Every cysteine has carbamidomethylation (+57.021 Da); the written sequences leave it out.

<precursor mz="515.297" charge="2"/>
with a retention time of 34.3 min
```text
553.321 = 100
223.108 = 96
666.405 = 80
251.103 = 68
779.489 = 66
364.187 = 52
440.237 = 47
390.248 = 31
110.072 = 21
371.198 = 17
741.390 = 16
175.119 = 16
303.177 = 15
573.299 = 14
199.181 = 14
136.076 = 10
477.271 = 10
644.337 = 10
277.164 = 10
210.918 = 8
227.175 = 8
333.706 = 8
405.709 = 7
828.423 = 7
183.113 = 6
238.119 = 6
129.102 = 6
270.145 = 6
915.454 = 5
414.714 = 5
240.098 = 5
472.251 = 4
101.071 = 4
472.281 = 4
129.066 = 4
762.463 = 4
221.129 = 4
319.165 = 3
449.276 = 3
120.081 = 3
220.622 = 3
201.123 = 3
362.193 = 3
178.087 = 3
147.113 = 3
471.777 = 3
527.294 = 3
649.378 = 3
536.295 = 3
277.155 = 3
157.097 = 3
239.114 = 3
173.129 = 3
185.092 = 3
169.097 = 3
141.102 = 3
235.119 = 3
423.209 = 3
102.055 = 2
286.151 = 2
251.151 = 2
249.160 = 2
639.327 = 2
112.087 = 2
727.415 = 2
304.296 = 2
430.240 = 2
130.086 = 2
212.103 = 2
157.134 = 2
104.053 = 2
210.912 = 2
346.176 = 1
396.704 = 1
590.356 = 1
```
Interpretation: SYLIIHQR
Conf.: 0.50
Alternatives: SYLLIHQR (confidence 0.50)
I/L variants: identical fragment masses.
Labelled peaks, taking the likeliest candidate: Q immonium = 101.071, H immonium = 110.072, R-NH3 immonium = 112.087, Y immonium = 136.076, y1 = 175.119, int(LI-CO) = 199.181, a2 = 223.108, int(LI) = 227.175, int(YL-CO) = 249.160, b2 = 251.103, int(IH) = 251.151, int(YL) = 277.155, y4++ = 277.164, y2-NH3 = 286.151, y2 = 303.177, y5++ = 333.706, b3-H2O = 346.176, b3 = 364.187, y6++ = 390.248, y3-NH3 = 423.209, y3 = 440.237, a4 = 449.276, y7++ = 471.777, y7++ M+1 = 472.281, b4 = 477.271, y4-NH3 = 536.295, y4 = 553.321, b5 = 590.356, y5-NH3 = 649.378, y5 = 666.405, b6 = 727.415, y6-NH3 = 762.463, y6 = 779.489

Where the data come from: This sample is of Homo sapiens origin. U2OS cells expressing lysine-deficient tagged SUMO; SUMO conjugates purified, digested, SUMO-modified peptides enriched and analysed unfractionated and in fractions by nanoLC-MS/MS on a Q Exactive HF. Sample conditions: strain: U2OS; material: cells; method: Q Exactive HF. Digestion protease: trypsin. Fragmentation mode: HCD.